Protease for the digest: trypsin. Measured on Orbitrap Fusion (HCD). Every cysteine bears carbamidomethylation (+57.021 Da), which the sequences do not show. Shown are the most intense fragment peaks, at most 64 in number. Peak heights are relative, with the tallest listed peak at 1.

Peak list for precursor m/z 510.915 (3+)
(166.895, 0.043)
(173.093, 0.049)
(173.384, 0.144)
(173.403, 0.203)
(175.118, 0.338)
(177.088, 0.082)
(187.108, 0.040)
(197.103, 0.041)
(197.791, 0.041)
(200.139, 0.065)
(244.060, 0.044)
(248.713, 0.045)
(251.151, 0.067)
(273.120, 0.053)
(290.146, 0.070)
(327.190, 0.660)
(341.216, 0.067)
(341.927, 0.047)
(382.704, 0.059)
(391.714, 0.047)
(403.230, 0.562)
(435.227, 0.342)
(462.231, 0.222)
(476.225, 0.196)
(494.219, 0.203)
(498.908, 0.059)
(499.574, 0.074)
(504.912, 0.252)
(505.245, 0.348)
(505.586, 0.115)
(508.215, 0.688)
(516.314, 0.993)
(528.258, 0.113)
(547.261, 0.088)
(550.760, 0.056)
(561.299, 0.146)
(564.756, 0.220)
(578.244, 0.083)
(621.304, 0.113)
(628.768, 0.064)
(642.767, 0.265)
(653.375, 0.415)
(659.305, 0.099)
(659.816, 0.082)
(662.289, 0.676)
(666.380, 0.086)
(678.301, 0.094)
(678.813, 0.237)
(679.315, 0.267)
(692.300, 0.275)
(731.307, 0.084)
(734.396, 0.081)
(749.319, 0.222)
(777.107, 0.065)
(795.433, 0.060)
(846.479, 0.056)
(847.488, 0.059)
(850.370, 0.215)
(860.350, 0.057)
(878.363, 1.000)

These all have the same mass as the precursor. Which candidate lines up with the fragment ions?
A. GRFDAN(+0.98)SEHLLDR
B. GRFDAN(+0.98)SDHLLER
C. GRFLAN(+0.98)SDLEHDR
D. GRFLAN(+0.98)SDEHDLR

GRFDAN(+0.98)SEHLLDR, choice A. The b and y ion matches total 19 for A, 10 for B, 5 for C and 5 for D.

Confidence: 0.99
Matched peaks: 878.363 b_8 | 516.314 y_4 | 508.215 b_9 2+ | 662.289 b_6 | 327.190 y_5 2+ | 403.230 y_3 | 653.375 y_5 | 505.245 precursor-H2O 3+ iso1 | 435.227 y_7 2+ | 175.118 y_1 | 679.315 b_12 2+ iso1 | 504.912 precursor-H2O 3+ | 678.813 b_12 2+ | 749.319 b_7 | 564.756 b_10 2+ | 850.370 a_8 | 476.225 b_4 | 621.304 b_11 2+ | 528.258 y_9 2+ | 659.305 y_11 2+ | 547.261 b_5 | 731.307 b_7-H2O | 290.146 y_2 | 251.151 HL internal | 382.704 y_6-H2O 2+ | 860.350 b_8-H2O | 273.120 y_2-NH3 | 391.714 y_6 2+ | 197.103 b_2-NH3